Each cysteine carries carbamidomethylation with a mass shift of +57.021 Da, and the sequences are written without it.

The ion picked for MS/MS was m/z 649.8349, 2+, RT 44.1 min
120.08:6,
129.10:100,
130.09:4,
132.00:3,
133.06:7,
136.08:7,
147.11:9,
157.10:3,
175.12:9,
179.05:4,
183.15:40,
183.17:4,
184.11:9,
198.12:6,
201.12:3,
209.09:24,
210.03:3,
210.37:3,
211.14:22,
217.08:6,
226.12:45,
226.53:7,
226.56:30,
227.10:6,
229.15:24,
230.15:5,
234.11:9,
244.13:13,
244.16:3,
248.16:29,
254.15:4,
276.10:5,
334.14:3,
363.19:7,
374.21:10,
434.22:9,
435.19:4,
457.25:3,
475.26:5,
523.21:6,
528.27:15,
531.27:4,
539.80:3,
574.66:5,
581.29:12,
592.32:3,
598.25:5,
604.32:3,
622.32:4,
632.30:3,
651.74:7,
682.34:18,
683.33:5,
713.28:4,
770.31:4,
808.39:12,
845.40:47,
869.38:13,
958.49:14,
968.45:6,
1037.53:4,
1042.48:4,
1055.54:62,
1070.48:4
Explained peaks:
120.08	imm F
129.10	y_1-H2O
130.09	y_1-NH3
136.08	imm Y
147.11	y_1
183.15	int PI-CO
211.14	int PI
217.08	int DT
226.12	b_2-H2O
227.10	b_2-NH3
230.15	y_2-H2O
244.13	b_2
248.16	y_2
334.14	int FAD
363.19	y_3
374.21	int PIY
434.22	y_4
475.26	int PIYT
528.27	y_9++
581.29	y_5
592.32	y_10++
622.32	int PIYTF
682.34	y_6
845.40	y_7
958.49	y_8
1037.53	y_9-H2O
1055.54	y_9
Proposed peptide: DKPIYTFADTK
How sure: 99%
Competing matches: none
Modified residues: none
Error: -0.1 ppm
Intensity explained: 66%
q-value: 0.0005
From protein: Sugar ABC transporter substrate-binding protein (CBS1_06375, A0ABX5QSM0)
Organism: Fervidobacterium changbaicum
Neutral mass: 1297.655 Da
Order not fixed by the main ion series: none

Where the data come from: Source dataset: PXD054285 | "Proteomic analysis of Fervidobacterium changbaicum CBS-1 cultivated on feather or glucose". The sample under study is from Fervidobacterium changbaicum. The sample: strain: CBS-1; genome: CP026721. Enzymatic digestion was performed using trypsin. Acquisition was done on Orbitrap Exploris 480.